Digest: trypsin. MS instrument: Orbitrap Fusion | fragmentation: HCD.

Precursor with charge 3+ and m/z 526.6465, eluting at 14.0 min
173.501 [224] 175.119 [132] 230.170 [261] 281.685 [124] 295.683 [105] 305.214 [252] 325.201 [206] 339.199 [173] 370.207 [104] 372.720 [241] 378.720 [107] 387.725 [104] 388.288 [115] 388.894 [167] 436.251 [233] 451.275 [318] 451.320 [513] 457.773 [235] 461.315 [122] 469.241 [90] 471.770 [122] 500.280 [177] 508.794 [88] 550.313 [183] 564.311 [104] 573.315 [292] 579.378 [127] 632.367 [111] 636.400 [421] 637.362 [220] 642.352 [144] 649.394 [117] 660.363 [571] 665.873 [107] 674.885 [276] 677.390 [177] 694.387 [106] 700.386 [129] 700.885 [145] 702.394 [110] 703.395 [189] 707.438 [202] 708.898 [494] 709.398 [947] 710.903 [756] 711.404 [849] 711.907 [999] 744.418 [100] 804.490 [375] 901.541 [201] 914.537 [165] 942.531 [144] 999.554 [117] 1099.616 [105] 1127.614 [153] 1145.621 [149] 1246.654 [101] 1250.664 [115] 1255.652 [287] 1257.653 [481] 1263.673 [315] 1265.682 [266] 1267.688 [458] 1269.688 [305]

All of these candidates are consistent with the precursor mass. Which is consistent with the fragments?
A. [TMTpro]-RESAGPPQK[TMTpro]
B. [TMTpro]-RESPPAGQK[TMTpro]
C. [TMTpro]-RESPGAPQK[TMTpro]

Answer: B

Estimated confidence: very high, 99%
Ions assigned: 295.683 -> b2++; 305.214 -> tag ion; 339.199 -> b3++; 378.720 -> b4-H2O++; 387.725 -> b4++; 436.251 -> b5++; 451.275 -> y6++; 451.320 -> y1+; 461.315 -> b1+; 471.770 -> b6++; 500.280 -> b7++; 550.313 -> y8-H2O++; 564.311 -> b8++; 579.378 -> y2+; 636.400 -> y3+; 649.394 -> a3+; 660.363 -> b3-NH3+; 677.390 -> b3+; 707.438 -> y4+; 804.490 -> y5+; 901.541 -> y6+; 914.537 -> a6+; 942.531 -> b6+; 999.554 -> b7+; 1099.616 -> y8-H2O+; 1127.614 -> b8+